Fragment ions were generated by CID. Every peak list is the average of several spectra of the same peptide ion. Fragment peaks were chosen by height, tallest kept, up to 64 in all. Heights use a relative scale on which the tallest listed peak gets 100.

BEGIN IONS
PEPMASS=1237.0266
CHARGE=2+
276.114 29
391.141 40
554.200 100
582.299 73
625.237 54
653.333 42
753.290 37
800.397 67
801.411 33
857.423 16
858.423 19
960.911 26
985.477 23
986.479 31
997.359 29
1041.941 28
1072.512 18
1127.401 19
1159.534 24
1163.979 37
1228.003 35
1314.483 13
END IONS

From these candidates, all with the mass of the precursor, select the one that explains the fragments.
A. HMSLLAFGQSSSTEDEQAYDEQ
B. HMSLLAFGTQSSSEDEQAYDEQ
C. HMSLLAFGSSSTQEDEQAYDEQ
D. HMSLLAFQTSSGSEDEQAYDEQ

A
Matched ions (b and y): 16 for A, 12 for B, 12 for C and 11 for D.

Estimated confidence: high, 99%
Fragment matches:
y4: 554.200
b5: 582.299
b7: 800.397
y5: 625.237
b6: 653.333
y3: 391.141
b21++: 1163.979
y6: 753.290
parent-H2O++: 1228.003
b7 13C: 801.411
y2: 276.114
y8: 997.359
b19++: 1041.941
b11: 1159.534
b9: 985.477
b10: 1072.512
b8: 857.423
y11: 1314.483